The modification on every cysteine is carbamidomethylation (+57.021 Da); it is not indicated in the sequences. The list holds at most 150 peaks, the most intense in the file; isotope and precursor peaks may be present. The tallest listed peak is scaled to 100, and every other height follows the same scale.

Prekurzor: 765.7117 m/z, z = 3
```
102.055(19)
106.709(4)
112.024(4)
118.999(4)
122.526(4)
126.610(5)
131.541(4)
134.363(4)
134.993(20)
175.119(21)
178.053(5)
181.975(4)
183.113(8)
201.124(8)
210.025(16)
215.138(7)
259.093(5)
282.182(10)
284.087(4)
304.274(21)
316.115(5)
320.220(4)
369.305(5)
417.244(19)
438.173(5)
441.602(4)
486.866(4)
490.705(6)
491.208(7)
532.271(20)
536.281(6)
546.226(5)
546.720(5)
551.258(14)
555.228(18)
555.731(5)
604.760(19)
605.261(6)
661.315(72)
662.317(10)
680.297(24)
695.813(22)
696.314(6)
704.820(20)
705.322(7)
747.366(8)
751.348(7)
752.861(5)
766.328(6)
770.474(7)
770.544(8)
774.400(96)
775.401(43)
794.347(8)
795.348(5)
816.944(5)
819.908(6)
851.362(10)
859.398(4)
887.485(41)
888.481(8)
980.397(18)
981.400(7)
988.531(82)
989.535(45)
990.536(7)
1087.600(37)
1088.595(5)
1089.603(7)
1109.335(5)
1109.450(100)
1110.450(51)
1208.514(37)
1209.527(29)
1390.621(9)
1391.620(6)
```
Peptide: [Carbamyl]-EHQLENGEEVVTLLEDLER
Match confidence: 99%
Other contenders: none in contention
Modified residues: carbamylation on the N-terminus; Precursor error: +4.6 ppm; Source protein: Zinc finger protein with KRAB and SCAN domains 8 (ZKSCAN8, Q15776); Protein positions: 113-131; Order not fixed by the main ion series: E1-Q3, L17-E18
Fragment assignments: 102.055 imm. E; 175.119 y_1; 183.113 int(VT-H2O); 201.124 int(VT); 215.138 int(TL); 259.093 int(EE); 316.115 int(GEE); 417.244 y_3; 438.173 b_3; 490.705 b_8++; 491.208 b_8++ isotope; 532.271 y_4; 546.226 b_9-H2O++; 546.720 b_9-NH3++; 551.258 b_4; 555.228 b_9++; 555.731 b_9++ isotope; 604.760 b_10++; 605.261 b_10++ isotope; 661.315 y_5; 662.317 y_5 isotope; 680.297 b_5; 695.813 b_12-H2O++; 696.314 b_12-H2O++ isotope; 704.820 b_12++; 705.322 b_12++ isotope; 774.400 y_6; 775.401 y_6 isotope; 794.347 b_6; 795.348 b_6 isotope; 851.362 b_7; 887.485 y_7; 888.481 y_7 isotope; 980.397 b_8; 981.400 b_8 isotope; 988.531 y_8; 989.535 y_8 isotope; 990.536 y_8 2nd isotope; 1087.600 y_9; 1088.595 y_9 isotope; 1089.603 y_9 2nd isotope; 1109.450 b_9; 1110.450 b_9 isotope; 1208.514 b_10; 1209.527 b_10 isotope; 1390.621 b_12-H2O; 1391.620 b_12-H2O isotope

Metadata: organism=Homo sapiens. Experimental condition: strain: U2OS; material: cells; method: Q Exactive HF; fraction: F2. Protein digestion was performed with trypsin. Fragmentation used: HCD.